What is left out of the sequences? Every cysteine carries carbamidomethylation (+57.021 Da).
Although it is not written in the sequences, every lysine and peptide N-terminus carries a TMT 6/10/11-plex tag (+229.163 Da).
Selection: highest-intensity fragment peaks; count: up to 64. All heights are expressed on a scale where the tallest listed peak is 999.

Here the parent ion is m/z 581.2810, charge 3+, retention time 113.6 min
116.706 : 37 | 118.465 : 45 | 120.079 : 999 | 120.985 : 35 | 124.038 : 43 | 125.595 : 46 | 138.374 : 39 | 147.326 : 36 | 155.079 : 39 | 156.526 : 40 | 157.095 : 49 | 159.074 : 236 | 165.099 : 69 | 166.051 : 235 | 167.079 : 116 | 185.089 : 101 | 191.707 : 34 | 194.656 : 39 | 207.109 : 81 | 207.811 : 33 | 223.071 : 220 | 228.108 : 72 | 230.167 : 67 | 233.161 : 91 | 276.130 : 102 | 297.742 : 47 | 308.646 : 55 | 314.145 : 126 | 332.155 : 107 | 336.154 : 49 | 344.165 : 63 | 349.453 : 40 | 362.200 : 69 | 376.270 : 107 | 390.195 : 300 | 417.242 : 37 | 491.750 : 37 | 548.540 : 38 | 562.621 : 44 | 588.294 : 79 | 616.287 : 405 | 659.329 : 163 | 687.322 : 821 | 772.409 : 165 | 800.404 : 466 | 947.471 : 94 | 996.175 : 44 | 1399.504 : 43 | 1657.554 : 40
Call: CPEALFQPSFLGM(+15.99), probability 99%
Mods: oxidation on M13 | Monoisotopic mass: 1740.8418 Da | Cleavages seen: 8 of 12 | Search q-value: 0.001 | Precursor neutral mass: 1740.821 Da | Order taken from the database: P2-E3, Q7-F10
What each peak is: 166.051: y1, 223.071: y2, 336.154: y3, 390.195: b1, 616.287: b3, 687.322: b4, 800.404: b5, 947.471: b6, 159.074: y2-CH4SO, 362.200: a1, 588.294: a3, 659.329: a4, 772.409: a5, 157.095: internal-PS-CO, 167.079: internal-PS-H2O, 185.089: internal-PS, 276.130: internal-FQ, 314.145: internal-PSF-H2O, 332.155: internal-PSF, 120.079: imm(F), 230.167: whole tag

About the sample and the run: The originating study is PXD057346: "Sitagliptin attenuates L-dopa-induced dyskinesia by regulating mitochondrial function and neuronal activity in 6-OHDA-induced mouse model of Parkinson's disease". organism=Mus musculus. Sample conditions: run type: fraction series; material: striatum; mixed conditions: vehicle + L-dopa and sitagliptin + L-dopa; fraction: fraction 09. Enzyme used for proteolysis: trypsin. Fragment spectra were generated by HCD and measured on Orbitrap Exploris 240.